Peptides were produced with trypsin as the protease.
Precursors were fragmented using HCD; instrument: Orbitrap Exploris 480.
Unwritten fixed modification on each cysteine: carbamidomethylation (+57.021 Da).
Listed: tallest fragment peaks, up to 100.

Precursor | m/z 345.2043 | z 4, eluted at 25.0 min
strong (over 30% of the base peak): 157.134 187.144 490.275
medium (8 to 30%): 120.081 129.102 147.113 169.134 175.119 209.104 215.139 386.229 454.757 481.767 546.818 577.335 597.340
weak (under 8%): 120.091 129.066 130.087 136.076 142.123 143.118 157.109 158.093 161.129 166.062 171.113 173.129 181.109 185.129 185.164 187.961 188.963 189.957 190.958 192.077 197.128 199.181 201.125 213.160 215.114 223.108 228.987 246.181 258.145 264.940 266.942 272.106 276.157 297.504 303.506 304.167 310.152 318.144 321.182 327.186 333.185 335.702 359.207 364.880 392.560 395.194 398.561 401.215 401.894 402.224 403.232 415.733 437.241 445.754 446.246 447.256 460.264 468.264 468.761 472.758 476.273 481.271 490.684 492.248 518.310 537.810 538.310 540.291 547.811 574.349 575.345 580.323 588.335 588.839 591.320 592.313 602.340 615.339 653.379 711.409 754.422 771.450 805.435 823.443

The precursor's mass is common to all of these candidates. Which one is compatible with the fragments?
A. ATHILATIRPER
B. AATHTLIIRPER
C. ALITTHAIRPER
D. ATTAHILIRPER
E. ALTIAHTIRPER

Best fit: E
How many b and y ions does each candidate match? 9 for A, 6 for B, 11 for C, 6 for D and 17 for E.

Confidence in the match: very strong, 99%
Marked peaks: 157.109 = y1-H2O+, 157.134 = a2+, 158.093 = y1-NH3+, 175.119 = y1+, 181.109 = internal AH-CO, 185.129 = b2+, 187.144 = internal LT-CO, 197.128 = internal LT-H2O, 209.104 = internal AH, 215.139 = internal LT, 303.506 = y7+++, 304.167 = y2+, 310.152 = internal AHT, 327.186 = y8+++, 335.702 = y5++, 364.880 = y9+++, 386.229 = y6++, 398.561 = y10+++, 401.215 = y3+, 401.894 = b11+++, 445.754 = y7-H2O++, 446.246 = y7-NH3++, 454.757 = y7++, 481.271 = y8-H2O++, 481.767 = y8-NH3++, 490.275 = y8++, 537.810 = y9-H2O++, 538.310 = y9-NH3++, 540.291 = y4-NH3+, 546.818 = y9++, 588.335 = y10-H2O++, 588.839 = y10-H2O++ iso1, 597.340 = y10++, 602.340 = b11++, 653.379 = y5-NH3+, 754.422 = y6-NH3+, 771.450 = y6+